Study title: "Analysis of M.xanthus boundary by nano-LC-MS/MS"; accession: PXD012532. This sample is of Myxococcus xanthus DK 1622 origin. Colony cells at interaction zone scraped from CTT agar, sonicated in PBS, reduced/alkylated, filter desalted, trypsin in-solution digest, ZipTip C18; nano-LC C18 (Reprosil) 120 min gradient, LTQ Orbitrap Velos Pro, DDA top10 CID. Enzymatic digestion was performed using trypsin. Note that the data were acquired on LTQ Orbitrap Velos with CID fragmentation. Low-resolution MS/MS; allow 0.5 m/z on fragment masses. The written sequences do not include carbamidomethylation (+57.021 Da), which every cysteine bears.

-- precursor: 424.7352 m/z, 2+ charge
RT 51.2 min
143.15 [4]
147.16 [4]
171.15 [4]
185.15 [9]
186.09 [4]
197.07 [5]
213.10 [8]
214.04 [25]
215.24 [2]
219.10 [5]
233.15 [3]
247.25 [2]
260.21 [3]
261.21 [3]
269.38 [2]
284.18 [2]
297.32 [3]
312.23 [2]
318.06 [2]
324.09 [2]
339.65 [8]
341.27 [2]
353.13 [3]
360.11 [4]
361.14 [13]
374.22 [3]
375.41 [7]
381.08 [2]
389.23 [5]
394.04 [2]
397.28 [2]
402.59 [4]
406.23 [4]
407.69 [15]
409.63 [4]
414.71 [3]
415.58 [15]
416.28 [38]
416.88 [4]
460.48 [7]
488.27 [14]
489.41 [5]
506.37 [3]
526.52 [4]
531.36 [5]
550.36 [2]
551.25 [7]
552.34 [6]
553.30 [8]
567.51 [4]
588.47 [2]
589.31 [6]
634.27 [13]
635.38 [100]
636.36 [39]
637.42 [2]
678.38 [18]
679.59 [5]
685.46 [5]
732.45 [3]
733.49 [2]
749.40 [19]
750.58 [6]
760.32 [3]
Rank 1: VNFNNLK (confident)
Mods: none; Elemental formula: C38H61N11O11; Monoisotopic mass: 847.4552 Da; Error: +0.8 ppm; Intensity explained: 49%; Backbone bonds with an ion: 6 of 6; Stretches of unproven order: none
Fragment assignments:
* 635.38 = y5
* 636.36 = y5 M+1
* 214.04 = b2
* 749.40 = y6
* 415.58 = precursor-H2O 2+
* 488.27 = y4
* 361.14 = b3
* 750.58 = y6 M+1
* 589.31 = b5
* 197.07 = b2-NH3
* 489.41 = y4 M+1
* 147.16 = y1
* 374.22 = y3
* 260.21 = y2